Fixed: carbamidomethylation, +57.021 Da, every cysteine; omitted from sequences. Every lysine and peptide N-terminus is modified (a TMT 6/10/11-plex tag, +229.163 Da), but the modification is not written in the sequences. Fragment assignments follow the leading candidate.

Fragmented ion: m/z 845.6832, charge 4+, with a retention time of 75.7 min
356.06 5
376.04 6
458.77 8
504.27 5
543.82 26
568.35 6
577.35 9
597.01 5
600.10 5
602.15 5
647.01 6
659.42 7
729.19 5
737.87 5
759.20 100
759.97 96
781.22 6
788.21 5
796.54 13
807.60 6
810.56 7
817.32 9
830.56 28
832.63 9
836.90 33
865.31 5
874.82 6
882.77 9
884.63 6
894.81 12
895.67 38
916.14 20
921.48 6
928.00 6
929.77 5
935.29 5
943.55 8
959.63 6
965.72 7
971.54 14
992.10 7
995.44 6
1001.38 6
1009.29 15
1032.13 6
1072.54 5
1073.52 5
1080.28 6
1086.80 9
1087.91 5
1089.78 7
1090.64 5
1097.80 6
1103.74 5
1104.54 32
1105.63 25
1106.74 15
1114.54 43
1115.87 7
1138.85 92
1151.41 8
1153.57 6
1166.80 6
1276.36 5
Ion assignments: 356.06 is y3, 577.35 is y10++ or y15-H2O+++, 659.42 is b4, 796.54 is y14++, 830.56 is y7, 894.81 is b13++, 943.55 is y8 or b14++, 1114.54 is b17++, 1153.57 is y10, 1166.80 is y20++
Assignment: MAVQFELEDLNLRPDPEPLLTEMIHEA (almost certain, 99%)
Elemental formula: C147[13C]4H240N35[15N]O47S2 | Explained intensity: 15% | Observed mass: 3378.704 Da | Cleavage: one end was not made by the enzyme

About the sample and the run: organism=Homo sapiens. Sample details: material: cell line lysate. Cleaved with trypsin. Instrument: Orbitrap Fusion; fragmentation: CID. The fragment scans are low resolution (about ±0.5 m/z).